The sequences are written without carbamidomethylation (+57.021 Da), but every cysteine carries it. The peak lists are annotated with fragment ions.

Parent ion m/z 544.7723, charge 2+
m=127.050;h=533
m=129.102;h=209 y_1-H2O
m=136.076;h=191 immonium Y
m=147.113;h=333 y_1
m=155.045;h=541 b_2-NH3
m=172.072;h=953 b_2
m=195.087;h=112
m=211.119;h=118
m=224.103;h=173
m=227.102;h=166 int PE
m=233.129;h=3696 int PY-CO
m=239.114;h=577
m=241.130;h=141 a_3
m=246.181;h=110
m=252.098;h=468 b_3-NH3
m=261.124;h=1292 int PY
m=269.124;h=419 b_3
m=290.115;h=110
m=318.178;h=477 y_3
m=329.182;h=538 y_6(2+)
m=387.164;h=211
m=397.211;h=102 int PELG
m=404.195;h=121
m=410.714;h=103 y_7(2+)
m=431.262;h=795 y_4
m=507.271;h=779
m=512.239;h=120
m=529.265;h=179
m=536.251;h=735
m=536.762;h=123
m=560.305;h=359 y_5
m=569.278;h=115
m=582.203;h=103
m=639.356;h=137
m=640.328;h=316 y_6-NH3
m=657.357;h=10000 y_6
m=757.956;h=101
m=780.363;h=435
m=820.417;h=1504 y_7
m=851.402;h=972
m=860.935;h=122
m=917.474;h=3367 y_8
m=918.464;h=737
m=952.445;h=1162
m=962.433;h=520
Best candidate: GNPYPELGNK [99%]
Mods: none | Elemental formula: C48H73N13O16 | Theoretical neutral mass: 1087.5298 Da | Bond coverage: 7 of 9 | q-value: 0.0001 | Observed mass: 1087.530 Da

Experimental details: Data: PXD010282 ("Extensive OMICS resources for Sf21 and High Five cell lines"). Species listed for the study: Spodoptera frugiperda and Trichoplusia ni. Cleavage enzyme: trypsin. Processing: isotope clusters collapsed and converted to charge 1; other peaks left as measured.